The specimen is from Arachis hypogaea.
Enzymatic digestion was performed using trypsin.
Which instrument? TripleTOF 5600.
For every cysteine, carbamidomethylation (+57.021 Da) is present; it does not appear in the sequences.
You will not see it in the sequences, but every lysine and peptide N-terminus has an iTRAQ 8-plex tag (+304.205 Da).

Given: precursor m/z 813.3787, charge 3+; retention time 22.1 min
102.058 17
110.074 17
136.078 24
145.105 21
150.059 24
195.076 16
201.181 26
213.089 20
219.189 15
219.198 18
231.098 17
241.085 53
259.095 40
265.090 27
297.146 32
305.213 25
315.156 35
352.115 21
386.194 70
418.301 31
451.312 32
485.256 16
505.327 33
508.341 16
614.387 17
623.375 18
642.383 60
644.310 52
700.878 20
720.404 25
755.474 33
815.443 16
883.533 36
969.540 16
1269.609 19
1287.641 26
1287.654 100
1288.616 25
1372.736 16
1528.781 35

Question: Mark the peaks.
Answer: 110.074 -> H immonium; 150.059 -> y1; 265.090 -> y2; 305.213 -> cleaved tag; 418.301 -> b1; 505.327 -> b2; 614.387 -> a3; 642.383 -> b3; 700.878 -> b10 2+; 755.474 -> b4; 883.533 -> b5; 1287.654 -> b9; 1528.781 -> b11

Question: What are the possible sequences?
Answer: LSHLQSSDDIQEEEEEDM
Estimated probability: 99%
Alternative assignments: none found

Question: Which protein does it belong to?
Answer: Uncharacterized protein (Ahy_A01g000485, A0A445EKM8), residues 260 to 277 (other genes whose proteins hold it: 2).

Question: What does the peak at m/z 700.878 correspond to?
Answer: m/z 700.878: b10 2+, the first 10 residues (LSHLQSSDDI), charge 2+.

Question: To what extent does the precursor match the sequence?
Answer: Calculated m/z 813.3655 implies an error of +16.3 ppm.

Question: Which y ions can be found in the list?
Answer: y1 and y2.